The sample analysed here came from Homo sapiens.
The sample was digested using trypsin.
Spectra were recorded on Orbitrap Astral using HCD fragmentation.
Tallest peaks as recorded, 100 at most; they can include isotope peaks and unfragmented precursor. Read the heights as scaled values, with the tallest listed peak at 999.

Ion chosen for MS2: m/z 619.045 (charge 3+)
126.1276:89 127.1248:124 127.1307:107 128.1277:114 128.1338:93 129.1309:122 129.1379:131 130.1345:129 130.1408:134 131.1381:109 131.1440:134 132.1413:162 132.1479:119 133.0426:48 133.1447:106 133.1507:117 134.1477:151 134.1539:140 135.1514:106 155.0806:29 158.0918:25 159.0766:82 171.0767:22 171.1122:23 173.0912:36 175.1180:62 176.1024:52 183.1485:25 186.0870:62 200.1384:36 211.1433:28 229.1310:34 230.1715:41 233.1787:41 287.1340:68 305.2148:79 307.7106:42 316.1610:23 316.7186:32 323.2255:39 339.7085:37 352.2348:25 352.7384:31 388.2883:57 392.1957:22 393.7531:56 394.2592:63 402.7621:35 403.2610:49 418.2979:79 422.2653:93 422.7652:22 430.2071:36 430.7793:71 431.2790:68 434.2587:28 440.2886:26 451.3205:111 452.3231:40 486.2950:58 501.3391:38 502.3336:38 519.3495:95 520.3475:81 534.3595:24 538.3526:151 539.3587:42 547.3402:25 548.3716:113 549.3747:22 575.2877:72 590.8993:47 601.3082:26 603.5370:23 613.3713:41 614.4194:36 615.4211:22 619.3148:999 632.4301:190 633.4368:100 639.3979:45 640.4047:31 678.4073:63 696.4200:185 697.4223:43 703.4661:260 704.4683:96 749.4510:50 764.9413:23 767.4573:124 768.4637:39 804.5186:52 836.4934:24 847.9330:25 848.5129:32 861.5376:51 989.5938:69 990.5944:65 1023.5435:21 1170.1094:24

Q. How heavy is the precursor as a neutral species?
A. First m/z − 1.00728, then × 3: 1854.113 Da.

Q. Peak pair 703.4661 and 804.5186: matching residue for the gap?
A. For a gap of 101.0525, the match is threonine (T), with residue mass 101.0477.

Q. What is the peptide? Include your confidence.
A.
  (tmtpro)-ITIATGQVAGTSK(tmtpro): near certain

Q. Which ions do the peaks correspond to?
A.
* 451.3205 = y1
* 538.3526 = y2
* 639.3979 = y3
* 696.4200 = y4
* 767.4573 = y5
* 418.2979 = b1
* 519.3495 = b2
* 632.4301 = b3
* 703.4661 = b4
* 804.5186 = b5
* 861.5376 = b6
* 989.5938 = b7
* 678.4073 = y4-H2O
* 339.7085 = y4-H2O++
* 749.4510 = y5-H2O
* 848.5129 = y6-H2O
* 501.3391 = b2-H2O
* 614.4194 = b3-H2O
* 613.3713 = precursor-NH3+++
* 155.0806 = int AT-H2O
* 158.0918 = int GQ-CO
* 159.0766 = int TG
* 171.1122 = int VA
* 173.0912 = int AT
* 186.0870 = int GQ
* 287.1340 = int TGQ
* 305.2148 = whole tag
* 126.1276 = reporter ion
* 127.1248 = reporter ion
* 127.1307 = reporter ion
* 128.1277 = reporter ion
* 128.1338 = reporter ion
* 129.1309 = reporter ion
* 129.1379 = reporter ion
* 130.1345 = reporter ion
* 130.1408 = reporter ion
* 131.1381 = reporter ion
* 131.1440 = reporter ion
* 132.1413 = reporter ion
* 132.1479 = reporter ion
* 133.1447 = reporter ion
* 133.1507 = reporter ion
* 134.1477 = reporter ion
* 134.1539 = reporter ion
* 135.1514 = reporter ion
* 452.3231 = y1 iso1
* 539.3587 = y2 iso1
* 615.4211 = b3-H2O iso1
* 633.4368 = b3 iso1
* 640.4047 = y3 iso1
* 697.4223 = y4 iso1
* 704.4683 = b4 iso1
* 768.4637 = y5 iso1
* 990.5944 = b7 iso1

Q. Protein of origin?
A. Echinoderm microtubule-associated protein-like 1 (EML1, O00423), residues 284 to 296.

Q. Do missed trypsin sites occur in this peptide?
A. Missed cleavages: none.